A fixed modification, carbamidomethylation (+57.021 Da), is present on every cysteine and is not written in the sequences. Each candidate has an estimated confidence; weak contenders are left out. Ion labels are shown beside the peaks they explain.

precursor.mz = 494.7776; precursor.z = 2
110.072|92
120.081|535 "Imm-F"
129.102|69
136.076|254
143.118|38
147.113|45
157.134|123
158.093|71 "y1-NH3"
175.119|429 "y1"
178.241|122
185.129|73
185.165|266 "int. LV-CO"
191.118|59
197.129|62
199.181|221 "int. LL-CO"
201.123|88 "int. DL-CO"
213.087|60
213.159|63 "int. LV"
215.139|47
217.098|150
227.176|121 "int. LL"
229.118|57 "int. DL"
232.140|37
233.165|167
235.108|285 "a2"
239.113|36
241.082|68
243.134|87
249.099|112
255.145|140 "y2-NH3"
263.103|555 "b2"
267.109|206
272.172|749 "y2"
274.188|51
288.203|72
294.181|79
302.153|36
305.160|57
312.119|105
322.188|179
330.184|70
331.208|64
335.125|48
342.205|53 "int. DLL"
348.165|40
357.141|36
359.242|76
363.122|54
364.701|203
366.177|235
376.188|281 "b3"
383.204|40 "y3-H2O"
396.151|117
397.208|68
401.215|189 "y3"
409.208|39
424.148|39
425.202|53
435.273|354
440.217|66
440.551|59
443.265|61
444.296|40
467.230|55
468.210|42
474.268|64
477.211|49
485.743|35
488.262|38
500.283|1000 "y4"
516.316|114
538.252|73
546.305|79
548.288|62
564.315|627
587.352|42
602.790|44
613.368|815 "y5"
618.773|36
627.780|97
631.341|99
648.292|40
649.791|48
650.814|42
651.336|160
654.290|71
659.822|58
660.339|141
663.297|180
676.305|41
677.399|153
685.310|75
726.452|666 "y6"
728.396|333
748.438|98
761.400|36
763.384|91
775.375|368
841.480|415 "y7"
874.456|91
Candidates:
1) FDLLVEPR (prob. 0.99)
PTMs: none | Chemical formula: C46H73N11O13 | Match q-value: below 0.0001

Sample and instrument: The sample was prepared from Moorella thermoacetica ATCC 39073. The sample: strain: ATCC 39073. For digestion, trypsin was used. The peptide ions were fragmented by HCD; the mass spectrometer was Orbitrap Fusion Lumos.